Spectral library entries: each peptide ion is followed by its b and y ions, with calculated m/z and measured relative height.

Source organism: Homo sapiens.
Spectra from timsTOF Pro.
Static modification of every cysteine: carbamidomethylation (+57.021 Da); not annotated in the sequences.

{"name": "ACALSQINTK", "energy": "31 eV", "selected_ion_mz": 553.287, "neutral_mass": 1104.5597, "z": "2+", "peakList": [[232.075, 466, "b2"], [303.112, 742, "b3"], [362.203, 444, "y3"], [475.287, 365, "y4"], [503.228, 336, "b5"], [603.346, 459, "y5"], [690.378, 414, "y6"], [744.371, 276, "b7"], [803.462, 283, "y7"], [874.499, 999, "y8"], [959.461, 466, "b9"]]}

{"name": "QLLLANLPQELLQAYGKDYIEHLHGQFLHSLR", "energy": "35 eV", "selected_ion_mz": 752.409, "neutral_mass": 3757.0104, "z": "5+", "peakList": [[653.398, 567, "b6"], [672.868, 999, "y11^2"], [766.482, 480, "b7"], [1094.585, 72, "y9"], [1142.585, 967, "y19^2"]]}

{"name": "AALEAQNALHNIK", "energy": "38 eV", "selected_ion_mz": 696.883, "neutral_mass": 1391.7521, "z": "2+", "peakList": [[256.166, 999, "b3"], [260.197, 793, "y2"], [374.240, 818, "y3"], [385.208, 693, "b4"], [456.245, 606, "b5"], [511.299, 524, "y4"], [584.304, 487, "b6"], [624.383, 200, "y5"], [695.420, 612, "y6"], [698.347, 56, "b7"], [769.384, 350, "b8"], [809.463, 680, "y7"], [937.521, 556, "y8"], [1008.559, 400, "y9"], [1019.527, 431, "b10"], [1133.570, 162, "b11"], [1137.601, 62, "y10"], [1246.654, 306, "b12"]]}

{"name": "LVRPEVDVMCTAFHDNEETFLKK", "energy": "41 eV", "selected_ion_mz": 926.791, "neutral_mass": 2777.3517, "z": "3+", "peakList": [[275.208, 566, "y2"], [369.261, 554, "b3"], [520.284, 632, "b9^2"], [535.360, 470, "y4"], [630.815, 759, "y10^2"], [636.408, 584, "y5"], [694.425, 493, "b6"], [704.349, 518, "y11^2"], [790.391, 626, "y13^2"], [809.452, 433, "b7"], [828.405, 114, "b14^2"], [870.406, 235, "y14^2"], [885.919, 488, "b15^2"], [908.520, 367, "b8"], [935.927, 385, "y15^2"], [942.940, 999, "b16^2"], [1007.461, 656, "b17^2"], [1008.536, 247, "y8"], [1039.560, 60, "b9"], [1122.507, 650, "b19^2"], [1123.563, 319, "y9"], [1196.041, 493, "b20^2"], [1199.591, 409, "b10"], [1205.556, 650, "y20^2"], [1252.583, 271, "b21^2"], [1260.622, 343, "y10"], [1300.639, 554, "b11"], [1407.690, 132, "y11"], [1518.744, 421, "b13"]]}

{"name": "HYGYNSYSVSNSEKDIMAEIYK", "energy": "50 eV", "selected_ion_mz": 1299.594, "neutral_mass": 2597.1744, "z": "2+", "peakList": [[423.260, 703, "y3"], [552.303, 320, "y4"], [754.380, 999, "y6"], [885.353, 583, "b7"], [1527.736, 471, "y13"]]}

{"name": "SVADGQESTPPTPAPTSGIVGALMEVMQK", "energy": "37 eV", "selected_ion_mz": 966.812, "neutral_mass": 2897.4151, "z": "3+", "peakList": [[505.280, 427, "y4"], [687.294, 491, "b7"], [765.363, 354, "y6"], [875.374, 886, "b9"], [878.447, 475, "y7"], [1006.506, 580, "y9"], [1012.531, 491, "y20^2"], [1069.480, 588, "b11"], [1105.574, 846, "y10"], [1106.571, 999, "y22^2"], [1218.658, 435, "y11"]]}

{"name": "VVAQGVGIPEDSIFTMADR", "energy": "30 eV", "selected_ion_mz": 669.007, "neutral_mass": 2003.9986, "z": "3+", "peakList": [[370.673, 822, "y6^2"], [554.330, 999, "b6"], [724.435, 722, "b8"], [740.340, 707, "y6"], [853.424, 569, "y7"], [940.456, 453, "y8"]]}

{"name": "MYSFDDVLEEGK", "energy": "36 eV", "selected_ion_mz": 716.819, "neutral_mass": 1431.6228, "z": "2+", "peakList": [[333.177, 999, "y3"], [382.143, 618, "b3"], [462.219, 701, "y4"], [575.304, 381, "y5"], [789.399, 663, "y7"], [904.426, 282, "y8"], [1051.494, 290, "y9"], [1138.526, 648, "y10"], [1301.590, 793, "y11"]]}

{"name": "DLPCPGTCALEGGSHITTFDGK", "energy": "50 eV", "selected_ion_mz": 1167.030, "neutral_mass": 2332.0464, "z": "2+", "peakList": [[319.161, 233, "y3"], [326.171, 347, "b3"], [466.230, 383, "y4"], [486.202, 445, "b4"], [567.277, 999, "y5"], [668.325, 864, "y6"], [741.324, 419, "b7"], [781.409, 388, "y7"], [901.354, 409, "b8"], [918.468, 274, "y8"], [972.391, 336, "b9"], [1005.500, 109, "y9"], [1062.521, 145, "y10"], [1085.475, 321, "b10"], [1119.543, 373, "y11"], [1214.518, 295, "b11"], [1248.585, 492, "y12"], [1361.670, 336, "y13"], [1432.707, 316, "y14"], [1592.737, 155, "y15"], [1665.736, 259, "b16"]]}

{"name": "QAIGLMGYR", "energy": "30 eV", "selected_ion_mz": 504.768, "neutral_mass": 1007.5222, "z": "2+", "peakList": [[338.182, 362, "y2"], [395.204, 566, "y3"], [526.244, 382, "y4"], [639.328, 320, "y5"], [696.350, 999, "y6"], [809.434, 697, "y7"], [834.418, 222, "b8"], [880.471, 427, "y8"]]}

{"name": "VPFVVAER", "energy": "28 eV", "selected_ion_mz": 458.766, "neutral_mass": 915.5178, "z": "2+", "peakList": [[344.197, 226, "b3"], [375.199, 266, "y3"], [443.265, 405, "b4"], [474.267, 635, "y4"], [573.336, 893, "y5"], [613.371, 270, "b6"], [720.404, 999, "y6"], [817.457, 521, "y7"]]}

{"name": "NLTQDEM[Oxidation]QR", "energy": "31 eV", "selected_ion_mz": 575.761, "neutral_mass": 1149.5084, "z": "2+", "peakList": [[450.213, 64, "y3"], [579.255, 808, "y4"], [694.282, 779, "y5"], [822.341, 383, "y6"], [923.389, 999, "y7"]]}

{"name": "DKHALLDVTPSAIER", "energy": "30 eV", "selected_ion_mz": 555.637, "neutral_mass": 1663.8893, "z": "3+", "peakList": [[304.162, 275, "y2"], [336.687, 129, "y6^2"], [381.188, 292, "b3"], [387.211, 707, "y7^2"], [397.214, 588, "b7^2"], [417.246, 118, "y3"], [446.748, 418, "b8^2"], [488.283, 366, "y4"], [497.272, 606, "b9^2"], [565.309, 351, "b5"], [575.315, 724, "y5"], [589.314, 428, "b11^2"], [672.367, 999, "y6"], [678.393, 421, "b6"], [711.391, 362, "y13^2"], [773.415, 442, "y7"], [793.420, 292, "b7"], [892.489, 296, "b8"], [987.511, 167, "y9"], [993.536, 146, "b9"]]}

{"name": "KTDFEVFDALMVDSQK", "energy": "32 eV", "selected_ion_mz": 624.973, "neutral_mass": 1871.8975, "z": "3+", "peakList": [[275.171, 382, "y2"], [345.177, 290, "b3"], [362.203, 430, "y3"], [477.230, 496, "y4"], [491.729, 433, "b8^2"], [492.245, 360, "b4"], [527.248, 419, "b9^2"], [576.299, 999, "y5"], [577.282, 334, "y10^2"], [621.288, 790, "b5"], [707.339, 878, "y6"], [720.356, 279, "b6"], [820.423, 591, "y7"], [822.385, 275, "y14^2"], [867.425, 257, "b7"], [891.460, 220, "y8"], [982.452, 378, "b8"], [1006.487, 209, "y9"], [1053.489, 620, "b9"], [1153.556, 364, "y10"], [1166.573, 118, "b10"], [1297.613, 242, "b11"]]}